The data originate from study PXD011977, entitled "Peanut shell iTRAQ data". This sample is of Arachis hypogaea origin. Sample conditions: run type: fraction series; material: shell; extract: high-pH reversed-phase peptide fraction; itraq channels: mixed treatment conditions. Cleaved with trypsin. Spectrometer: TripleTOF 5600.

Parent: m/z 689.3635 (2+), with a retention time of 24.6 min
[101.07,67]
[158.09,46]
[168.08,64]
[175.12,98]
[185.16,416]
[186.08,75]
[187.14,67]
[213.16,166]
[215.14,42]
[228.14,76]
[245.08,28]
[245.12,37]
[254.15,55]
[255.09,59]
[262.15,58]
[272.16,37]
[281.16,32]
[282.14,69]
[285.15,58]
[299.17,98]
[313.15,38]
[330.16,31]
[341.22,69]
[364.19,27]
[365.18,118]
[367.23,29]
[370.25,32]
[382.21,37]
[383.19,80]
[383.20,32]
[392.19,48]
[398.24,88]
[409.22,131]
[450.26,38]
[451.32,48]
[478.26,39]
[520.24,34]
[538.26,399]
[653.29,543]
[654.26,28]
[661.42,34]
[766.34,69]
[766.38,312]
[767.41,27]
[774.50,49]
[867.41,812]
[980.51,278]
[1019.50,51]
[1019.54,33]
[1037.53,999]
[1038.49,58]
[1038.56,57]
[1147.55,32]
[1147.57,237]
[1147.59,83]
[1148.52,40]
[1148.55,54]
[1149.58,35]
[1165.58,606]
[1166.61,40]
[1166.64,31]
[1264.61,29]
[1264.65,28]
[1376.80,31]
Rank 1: IVQGLTIDEFSR, almost certain, 99%
PTMs: none | Elemental formula: C61H100N16O20 | Calculated mass: 1376.7300 Da | Matched intensity: 79% | Protein: Malate dehydrogenase (Ahy_B09g097821, A0A444XPZ1) | Residues: 299-310 | Organism: Arachis hypogaea | Precursor neutral mass: 1376.712 Da | Stretches of unproven order: none
Explained peaks: 101.07 (Q immonium), 158.09 (y1-17), 175.12 (y1), 185.16 (a2), 187.14 (int(LT-28)), 213.16 (b2), 215.14 (int(LT)), 228.14 (int(VQ)), 245.08 (int(DE)), 245.12 (y2-17), 262.15 (y2), 285.15 (int(VQG)), 299.17 (int(QGL)), 330.16 (int(TID)), 341.22 (b3), 370.25 (a4), 392.19 (y3-17), 398.24 (b4), 409.22 (y3), 520.24 (y4-18), 538.26 (y4), 653.29 (y5), 766.38 (y6), 867.41 (y7), 980.51 (y8), 1037.53 (y9), 1147.57 (y10-18), 1148.55 (y10-17), 1165.58 (y10), 1264.65 (y11)